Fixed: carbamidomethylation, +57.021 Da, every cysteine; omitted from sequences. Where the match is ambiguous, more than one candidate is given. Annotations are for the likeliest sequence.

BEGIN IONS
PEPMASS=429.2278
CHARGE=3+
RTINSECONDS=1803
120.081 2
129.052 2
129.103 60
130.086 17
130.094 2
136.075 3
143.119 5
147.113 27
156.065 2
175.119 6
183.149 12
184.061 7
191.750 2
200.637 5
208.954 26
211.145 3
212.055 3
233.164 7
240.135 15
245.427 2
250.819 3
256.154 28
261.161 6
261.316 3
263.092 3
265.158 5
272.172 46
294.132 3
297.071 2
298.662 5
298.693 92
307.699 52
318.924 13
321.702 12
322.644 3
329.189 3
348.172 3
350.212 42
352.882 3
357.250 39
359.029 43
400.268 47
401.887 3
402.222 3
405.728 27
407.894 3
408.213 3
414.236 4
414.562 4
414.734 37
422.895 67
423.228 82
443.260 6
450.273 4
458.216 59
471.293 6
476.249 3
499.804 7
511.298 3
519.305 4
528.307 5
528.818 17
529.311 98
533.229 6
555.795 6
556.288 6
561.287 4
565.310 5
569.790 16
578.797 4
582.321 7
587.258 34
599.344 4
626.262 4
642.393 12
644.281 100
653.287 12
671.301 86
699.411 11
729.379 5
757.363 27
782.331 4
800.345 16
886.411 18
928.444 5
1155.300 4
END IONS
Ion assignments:
ion	m/z
y_1 +R	175.119
y_2 +P	272.172
y_3 +K	400.268
y_3²⁺	200.637
y_4 +E	529.311
y_4²⁺	265.158
y_5 +L	642.393
y_5²⁺	321.702
y_6 +G	699.411
y_6²⁺	350.212
y_7²⁺ +Q(deam)	414.734
b_3 +RWD	458.216
b_4 +Q(deam)	587.258
b_4²⁺	294.132
b_5 +G	644.281
b_5²⁺	322.644
b_6 +L	757.363
b_7 +E	886.411
b_9²⁺ +KP	556.288
y_4-H2O	511.298
y_4-H2O²⁺	256.154
y_7-H2O²⁺	405.728
b_5-H2O	626.262
precursor-H2O³⁺	423.228
Likeliest peptide: RWDQ(deam)GLEKPR
Certainty: secure, 99%
Calculated mass: 1284.6575 Da
Matched intensity: 48%
Organism: Homo sapiens

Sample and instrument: This one is from Homo sapiens. The proteins underwent trypsin digestion. Fragmentation used: HCD.